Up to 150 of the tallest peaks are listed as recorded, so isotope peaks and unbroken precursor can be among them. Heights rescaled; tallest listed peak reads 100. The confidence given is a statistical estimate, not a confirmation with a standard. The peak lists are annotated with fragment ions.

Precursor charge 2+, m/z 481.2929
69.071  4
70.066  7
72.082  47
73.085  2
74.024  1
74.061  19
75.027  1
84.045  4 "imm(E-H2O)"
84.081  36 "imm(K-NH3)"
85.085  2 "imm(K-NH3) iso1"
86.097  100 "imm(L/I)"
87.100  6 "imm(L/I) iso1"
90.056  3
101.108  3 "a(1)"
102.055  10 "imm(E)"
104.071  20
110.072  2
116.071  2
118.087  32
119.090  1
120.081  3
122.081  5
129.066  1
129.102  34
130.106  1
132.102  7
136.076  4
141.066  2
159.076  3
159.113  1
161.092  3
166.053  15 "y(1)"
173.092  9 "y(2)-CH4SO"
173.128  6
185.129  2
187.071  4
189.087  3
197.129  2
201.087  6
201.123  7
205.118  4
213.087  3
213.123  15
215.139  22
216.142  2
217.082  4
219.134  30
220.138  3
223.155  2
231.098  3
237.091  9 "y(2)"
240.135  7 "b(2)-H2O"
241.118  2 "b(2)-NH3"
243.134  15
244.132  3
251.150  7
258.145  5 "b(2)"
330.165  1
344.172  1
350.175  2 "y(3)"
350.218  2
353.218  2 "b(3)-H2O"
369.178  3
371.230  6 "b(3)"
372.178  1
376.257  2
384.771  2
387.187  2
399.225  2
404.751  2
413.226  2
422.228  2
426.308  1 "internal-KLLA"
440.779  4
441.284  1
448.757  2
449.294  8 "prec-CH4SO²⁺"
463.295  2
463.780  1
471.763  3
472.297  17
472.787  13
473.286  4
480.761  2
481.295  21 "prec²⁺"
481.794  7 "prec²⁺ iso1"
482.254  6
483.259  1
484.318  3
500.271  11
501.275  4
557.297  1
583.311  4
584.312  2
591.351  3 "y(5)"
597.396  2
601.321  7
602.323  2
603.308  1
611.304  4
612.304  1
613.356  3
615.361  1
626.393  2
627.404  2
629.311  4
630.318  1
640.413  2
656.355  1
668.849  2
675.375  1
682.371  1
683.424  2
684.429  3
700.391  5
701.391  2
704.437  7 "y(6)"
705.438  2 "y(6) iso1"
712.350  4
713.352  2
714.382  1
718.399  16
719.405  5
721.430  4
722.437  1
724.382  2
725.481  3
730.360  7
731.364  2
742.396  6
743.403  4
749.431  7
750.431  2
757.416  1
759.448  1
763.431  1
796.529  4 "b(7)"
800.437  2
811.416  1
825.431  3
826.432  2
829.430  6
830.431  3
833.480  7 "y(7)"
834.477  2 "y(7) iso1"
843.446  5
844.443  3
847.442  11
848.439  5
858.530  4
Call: KEIKLLAM(+15.99) (confidence 90%); alternatively KELIKMVT (confidence 5%)
Chemical formula: C43H80N10O12S; Calculated mass: 960.5678 Da; Precursor error: +3.6 ppm; Intensity explained: 31%; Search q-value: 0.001; Protein match: Condensin-2 complex subunit D3 (NCAPD3, P42695); Protein's organism: Homo sapiens; Stretches of unproven order: K4-L5

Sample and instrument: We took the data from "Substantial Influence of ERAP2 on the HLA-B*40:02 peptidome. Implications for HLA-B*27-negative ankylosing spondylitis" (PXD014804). Organism of origin: Homo sapiens. Sample details: strain: HMy2.C1R transfected with HLA-B*40:02; material: B lymphoblastoid cells; extract: HLA class I-bound peptides (W6/32 immunoaffinity, acid elution). Digestion enzyme: none used. The instrument in this experiment was Q Exactive; ions were fragmented by HCD.